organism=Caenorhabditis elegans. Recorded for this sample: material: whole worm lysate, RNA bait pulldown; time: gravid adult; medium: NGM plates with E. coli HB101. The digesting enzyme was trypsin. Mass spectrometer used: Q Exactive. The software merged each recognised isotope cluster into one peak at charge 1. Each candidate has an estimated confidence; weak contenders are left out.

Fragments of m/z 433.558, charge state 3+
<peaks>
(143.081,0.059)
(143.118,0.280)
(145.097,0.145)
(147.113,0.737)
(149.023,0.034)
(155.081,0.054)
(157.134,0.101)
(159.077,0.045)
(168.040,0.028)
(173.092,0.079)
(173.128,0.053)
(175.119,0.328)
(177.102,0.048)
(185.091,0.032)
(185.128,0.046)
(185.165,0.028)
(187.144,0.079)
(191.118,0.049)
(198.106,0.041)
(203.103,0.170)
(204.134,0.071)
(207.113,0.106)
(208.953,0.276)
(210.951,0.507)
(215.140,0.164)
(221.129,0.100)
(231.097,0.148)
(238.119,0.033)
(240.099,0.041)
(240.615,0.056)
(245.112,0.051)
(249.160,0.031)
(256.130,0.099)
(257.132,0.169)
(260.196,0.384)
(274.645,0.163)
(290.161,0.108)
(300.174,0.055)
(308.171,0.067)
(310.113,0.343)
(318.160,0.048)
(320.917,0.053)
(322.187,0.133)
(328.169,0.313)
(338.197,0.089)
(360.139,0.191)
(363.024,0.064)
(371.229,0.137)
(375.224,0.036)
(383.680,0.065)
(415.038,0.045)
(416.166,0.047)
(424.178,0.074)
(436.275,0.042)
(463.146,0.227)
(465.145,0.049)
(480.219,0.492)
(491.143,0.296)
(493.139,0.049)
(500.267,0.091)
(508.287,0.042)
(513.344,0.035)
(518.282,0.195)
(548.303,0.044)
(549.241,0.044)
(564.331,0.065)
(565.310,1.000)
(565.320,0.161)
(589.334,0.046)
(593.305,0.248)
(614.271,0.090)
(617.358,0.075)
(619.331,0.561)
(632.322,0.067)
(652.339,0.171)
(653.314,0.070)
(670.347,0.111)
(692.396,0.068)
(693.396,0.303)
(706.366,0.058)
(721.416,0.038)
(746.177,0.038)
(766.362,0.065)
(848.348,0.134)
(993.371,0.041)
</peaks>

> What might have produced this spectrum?
GLHGDISTEEIK - confident

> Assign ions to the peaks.
- 143.118: a_2
- 147.113: y_1
- 240.615: b_5++
- 260.196: y_2
- 290.161: b_3-H2O
- 308.171: b_3
- 310.113: internal HGD
- 360.139: internal TEE
- 371.229: y_3-H2O
- 480.219: b_5
- 500.267: y_4-H2O
- 518.282: y_4
- 565.310: a_6
- 593.305: b_6
- 619.331: y_5
- 706.366: y_6

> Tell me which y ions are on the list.
y1, y2, y4, y5 and y6.